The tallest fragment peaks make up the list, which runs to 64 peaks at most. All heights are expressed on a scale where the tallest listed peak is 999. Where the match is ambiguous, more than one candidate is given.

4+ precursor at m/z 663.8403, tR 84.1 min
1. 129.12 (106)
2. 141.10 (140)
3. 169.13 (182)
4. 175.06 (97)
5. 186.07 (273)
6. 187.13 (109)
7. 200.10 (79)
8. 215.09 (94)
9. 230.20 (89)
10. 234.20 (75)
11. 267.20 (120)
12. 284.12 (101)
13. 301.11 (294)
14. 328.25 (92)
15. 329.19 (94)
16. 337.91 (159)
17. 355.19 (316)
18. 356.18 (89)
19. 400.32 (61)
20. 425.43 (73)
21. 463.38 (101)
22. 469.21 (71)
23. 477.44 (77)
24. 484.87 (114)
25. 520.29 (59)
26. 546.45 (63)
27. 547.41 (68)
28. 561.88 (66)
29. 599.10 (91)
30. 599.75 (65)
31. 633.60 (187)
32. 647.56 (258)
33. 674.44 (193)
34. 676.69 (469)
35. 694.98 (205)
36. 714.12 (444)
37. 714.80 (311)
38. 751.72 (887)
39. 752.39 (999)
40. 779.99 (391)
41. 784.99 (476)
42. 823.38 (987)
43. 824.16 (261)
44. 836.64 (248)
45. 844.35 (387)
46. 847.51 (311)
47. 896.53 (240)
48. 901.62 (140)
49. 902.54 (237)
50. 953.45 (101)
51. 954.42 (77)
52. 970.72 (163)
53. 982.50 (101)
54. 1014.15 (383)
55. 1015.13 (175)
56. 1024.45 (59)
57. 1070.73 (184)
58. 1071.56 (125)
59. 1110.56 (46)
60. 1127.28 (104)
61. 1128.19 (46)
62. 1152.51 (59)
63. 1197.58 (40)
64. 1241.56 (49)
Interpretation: ANDVLLSHMITFLNDKNDWHLR [almost certain, 99%]
Modified residues: none; Calculated mass: 2651.3278 Da; Precursor error: +1.6 ppm; Bonds covered: 12 of 21; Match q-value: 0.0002; Protein: Phosphoinositide 3-kinase regulatory subunit 4 (Pik3r4, Q8VD65); Protein positions: 573-594; Observed mass: 2651.332 Da
Marked peaks: 169.13 is b2-NH3, 175.06 is y1, 186.07 is b2, 284.12 is b3-NH3, 301.11 is b3, 400.32 is b4, 425.43 is y3, 484.87 is y7++, 520.29 is y12+++, 647.56 is y15+++, 676.69 is y16+++, 714.12 is y17+++, 751.72 is y18+++, 779.99 is y12++, 784.99 is y19+++, 823.38 is y20+++ or y6-NH3, 836.64 is y13++, 953.45 is a9, 970.72 is y15++, 1014.15 is y16++, 1070.73 is y17++, 1127.28 is y18++, 1197.58 is y9

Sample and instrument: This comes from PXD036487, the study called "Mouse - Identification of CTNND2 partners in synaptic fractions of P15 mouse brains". Species: Mus musculus. Sample details: strain: Swiss; material: brain synaptic membrane fraction; time: postnatal day 15. Digestion enzyme: trypsin. Recorded with HCD fragmentation (instrument: Orbitrap Fusion). MS2 resolution: low (0.5 m/z tolerance).